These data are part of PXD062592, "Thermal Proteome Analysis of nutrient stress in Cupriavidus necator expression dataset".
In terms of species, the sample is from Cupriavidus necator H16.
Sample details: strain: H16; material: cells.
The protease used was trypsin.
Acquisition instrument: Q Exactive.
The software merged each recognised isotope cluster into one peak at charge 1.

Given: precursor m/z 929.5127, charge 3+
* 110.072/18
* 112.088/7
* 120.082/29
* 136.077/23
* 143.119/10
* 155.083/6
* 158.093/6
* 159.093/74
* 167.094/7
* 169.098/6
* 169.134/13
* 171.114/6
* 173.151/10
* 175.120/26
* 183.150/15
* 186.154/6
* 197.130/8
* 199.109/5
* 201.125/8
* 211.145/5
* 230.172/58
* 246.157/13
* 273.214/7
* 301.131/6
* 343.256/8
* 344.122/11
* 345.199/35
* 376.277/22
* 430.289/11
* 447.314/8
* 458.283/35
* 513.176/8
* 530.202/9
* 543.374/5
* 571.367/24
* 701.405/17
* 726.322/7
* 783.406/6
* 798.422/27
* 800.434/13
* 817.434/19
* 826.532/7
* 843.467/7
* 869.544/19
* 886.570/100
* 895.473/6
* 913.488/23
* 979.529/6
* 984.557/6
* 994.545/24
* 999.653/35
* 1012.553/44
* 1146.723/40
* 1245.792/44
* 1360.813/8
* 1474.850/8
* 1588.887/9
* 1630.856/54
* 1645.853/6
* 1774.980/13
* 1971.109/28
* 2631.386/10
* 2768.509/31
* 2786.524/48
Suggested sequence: [TMT6plex]-DLINDP[Oxidation]VWNNDVFLPTVGK[TMT6plex]R
P(correct): 65%
Measured neutral mass: 2785.516 Da
Annotated peaks: 112.09 -> Imm-R-NH3 | 120.08 -> Imm-F | 158.09 -> y1-NH3 | 159.09 -> Imm-W | 171.11 -> PT-CO internal | 175.12 -> y1 | 183.15 -> LP-CO internal | 199.11 -> PT internal | 201.13 -> TV internal | 211.15 -> LP internal | 230.17 -> tag ion | 301.13 -> WN internal | 344.12 -> NND internal | 345.20 -> b1 | 430.29 -> a2 | 458.28 -> b2 | 530.20 -> WNND internal | 543.37 -> a3 | 571.37 -> b3 | 783.41 -> b5-NH3 | 800.43 -> b5 | 869.54 -> y6-NH3 | 886.57 -> y6 | 895.47 -> b6-H2O | 913.49 -> b6 | 984.56 -> a7 | 994.55 -> b7-H2O | 999.65 -> y7 | 1012.55 -> b7 | 1146.72 -> y8 | 1245.79 -> y9 | 1360.81 -> y10 | 1474.85 -> y11 | 1588.89 -> y12 | 1774.98 -> y13 | 2786.52 -> parent